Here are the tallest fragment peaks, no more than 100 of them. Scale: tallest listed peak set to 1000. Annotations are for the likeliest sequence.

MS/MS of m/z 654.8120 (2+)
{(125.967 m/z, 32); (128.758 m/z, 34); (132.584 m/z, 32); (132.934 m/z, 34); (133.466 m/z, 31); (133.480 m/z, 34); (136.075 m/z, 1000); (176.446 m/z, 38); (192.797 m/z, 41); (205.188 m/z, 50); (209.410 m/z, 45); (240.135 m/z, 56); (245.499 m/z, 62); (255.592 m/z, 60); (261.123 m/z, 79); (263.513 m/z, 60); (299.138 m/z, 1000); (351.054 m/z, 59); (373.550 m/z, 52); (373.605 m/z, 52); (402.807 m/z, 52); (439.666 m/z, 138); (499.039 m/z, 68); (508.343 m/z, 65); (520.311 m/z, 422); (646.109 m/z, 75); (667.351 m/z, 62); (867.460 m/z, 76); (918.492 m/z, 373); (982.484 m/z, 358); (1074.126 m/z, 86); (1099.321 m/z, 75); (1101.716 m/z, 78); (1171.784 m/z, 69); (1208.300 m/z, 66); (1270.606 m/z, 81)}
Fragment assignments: 520.31: y4, 667.35: y5 +M[Oxidation], 867.46: y7 +TV, 982.48: y8 +D, 918.49: y8-CH4SO, 299.14: a2, 261.12: int(PY), 136.08: immonium Y
Assignment: YYDTVM[Oxidation]PYLK [highly likely, 90%]
PTMs: oxidation on M6
Chemical formula: C62H89N11O18S
Calculated mass: 1307.6108 Da
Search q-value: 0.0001

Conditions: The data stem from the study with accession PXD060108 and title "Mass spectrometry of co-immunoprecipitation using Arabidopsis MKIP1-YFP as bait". The analysed material came from Arabidopsis thaliana. The sample: strain: Col-0; extract: anti-YFP co-immunoprecipitate. Proteolytic enzyme: trypsin. The data come from Q Exactive. Charge deconvolution was applied to those fragments whose charge was readable.